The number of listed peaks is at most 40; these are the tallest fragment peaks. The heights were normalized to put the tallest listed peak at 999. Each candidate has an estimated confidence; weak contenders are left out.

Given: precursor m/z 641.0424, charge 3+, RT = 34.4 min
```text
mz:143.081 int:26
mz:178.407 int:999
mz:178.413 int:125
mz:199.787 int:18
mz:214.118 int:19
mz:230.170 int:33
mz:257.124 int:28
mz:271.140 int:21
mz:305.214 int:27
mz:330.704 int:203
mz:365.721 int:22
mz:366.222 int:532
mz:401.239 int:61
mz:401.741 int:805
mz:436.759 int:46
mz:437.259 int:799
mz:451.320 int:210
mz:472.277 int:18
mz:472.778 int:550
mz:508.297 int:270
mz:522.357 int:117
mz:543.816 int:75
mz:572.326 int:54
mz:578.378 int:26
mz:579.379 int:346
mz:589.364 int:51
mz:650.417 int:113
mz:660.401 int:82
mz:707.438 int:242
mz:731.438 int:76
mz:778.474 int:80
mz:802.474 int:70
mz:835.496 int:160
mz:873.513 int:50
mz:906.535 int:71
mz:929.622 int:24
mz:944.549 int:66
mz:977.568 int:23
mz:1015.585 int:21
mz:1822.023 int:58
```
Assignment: (+304.21)-AAAAAAAAAAAGAGAGAK(+304.21)
Posterior probability: 99%
PTMs: a TMTpro tag on the N-terminus and a TMTpro tag on K18; Matched intensity: 28%; Cleavages seen: 14 of 17; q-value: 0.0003; Neutral mass: 1920.105 Da; Residues whose order the peaks leave open: A1-A4
Assignments:
AAA internal: 214.118
AGAG internal: 257.124
AAAG internal: 271.140
tag ion: 305.214
y(1): 451.320
y(2): 522.357
y(3): 579.379
b(4): 589.364
y(4): 650.417
b(5): 660.401
y(5): 707.438
b(6): 731.438
y(6): 778.474
b(7): 802.474
y(7): 835.496
b(8): 873.513
y(8): 906.535
b(9): 944.549
y(9): 977.568
b(10): 1015.585

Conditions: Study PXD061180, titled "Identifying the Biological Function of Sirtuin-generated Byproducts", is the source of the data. This one is from Homo sapiens. Protein digestion was performed with trypsin. Spectra were recorded on Orbitrap Fusion Lumos using HCD fragmentation.